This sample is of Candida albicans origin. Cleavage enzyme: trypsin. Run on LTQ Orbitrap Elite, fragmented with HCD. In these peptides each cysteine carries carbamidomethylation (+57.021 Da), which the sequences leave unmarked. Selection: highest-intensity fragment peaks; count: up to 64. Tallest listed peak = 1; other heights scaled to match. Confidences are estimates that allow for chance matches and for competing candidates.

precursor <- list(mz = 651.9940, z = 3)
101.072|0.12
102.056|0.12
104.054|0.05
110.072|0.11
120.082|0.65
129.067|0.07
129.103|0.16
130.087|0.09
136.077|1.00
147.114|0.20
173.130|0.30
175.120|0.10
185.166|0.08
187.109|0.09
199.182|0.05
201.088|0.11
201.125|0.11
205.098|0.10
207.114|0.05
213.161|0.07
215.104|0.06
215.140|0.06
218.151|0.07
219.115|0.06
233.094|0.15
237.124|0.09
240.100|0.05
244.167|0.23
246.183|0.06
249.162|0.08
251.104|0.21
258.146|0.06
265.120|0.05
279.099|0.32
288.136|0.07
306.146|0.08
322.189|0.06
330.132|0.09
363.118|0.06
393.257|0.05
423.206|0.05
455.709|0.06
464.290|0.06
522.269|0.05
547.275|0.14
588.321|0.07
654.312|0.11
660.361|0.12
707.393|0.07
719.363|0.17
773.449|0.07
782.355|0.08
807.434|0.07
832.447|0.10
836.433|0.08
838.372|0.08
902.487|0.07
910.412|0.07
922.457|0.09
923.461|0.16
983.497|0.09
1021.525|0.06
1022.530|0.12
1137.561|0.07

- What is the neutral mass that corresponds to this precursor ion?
  1952.960 Da, which is the difference m/z − 1.00728 multiplied by 3.

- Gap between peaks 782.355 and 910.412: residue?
  Delta = 128.057; match: glutamine (Q) (residue mass 128.059).

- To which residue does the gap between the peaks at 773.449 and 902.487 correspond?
  Gap of 129.038 observed, consistent with residue mass 129.043 for glutamate (E).

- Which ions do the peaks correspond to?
  147.114 -> y1, 218.151 -> y2, 547.275 -> y5, 660.361 -> y6, 773.449 -> y7, 902.487 -> y8, 322.189 -> b3, 522.269 -> b5, 782.355 -> b7, 910.412 -> b8, 455.709 -> b8++, 129.103 -> y1-H2O, 130.087 -> y1-NH3, 201.125 -> y2-NH3, 101.072 -> immonium Q, 102.056 -> immonium E, 104.054 -> immonium M, 110.072 -> immonium H

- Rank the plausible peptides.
  * LAHAEMEQAAELLAEEAK (near certain, 99%)
Another precursor seems to contribute: FGTYIMACLPK/2 at m/z 650.83, with 205.098 -> b2, 244.167 -> y2, 306.146 -> b3, 588.321 -> y5, 719.363 -> y6, 832.447 -> y7